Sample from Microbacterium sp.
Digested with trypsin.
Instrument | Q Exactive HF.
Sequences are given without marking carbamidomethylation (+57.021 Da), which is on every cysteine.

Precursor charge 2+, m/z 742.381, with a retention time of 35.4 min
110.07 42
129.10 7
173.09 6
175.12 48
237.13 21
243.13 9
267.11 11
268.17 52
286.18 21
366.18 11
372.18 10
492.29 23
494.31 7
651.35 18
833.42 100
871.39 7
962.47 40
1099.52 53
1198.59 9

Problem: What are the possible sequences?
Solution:
- ATIVHEPEDAFVR 0.99

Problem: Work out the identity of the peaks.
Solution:
mz,ion
110.07,H immonium
173.09,b2+
175.12,y1+
237.13,internal-VH
267.11,internal-HE
268.17,b3-H2O+
286.18,b3+
366.18,internal-VHE
492.29,y4+
651.35,b6+
833.42,y7+
962.47,y8+
1099.52,y9+
1198.59,y10+

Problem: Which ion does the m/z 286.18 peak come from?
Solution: Ion: b3+. m/z: 286.18. Corresponds to the first 3 residues (ATI), charge 1+.

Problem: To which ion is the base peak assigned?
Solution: The peak at m/z 833.42 belongs to y7+, i.e. the last 7 residues (PEDAFVR), charge 1+.

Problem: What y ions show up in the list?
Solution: y1, y4, y7, y8, y9 and y10.

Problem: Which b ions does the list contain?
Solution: b2, b3 and b6.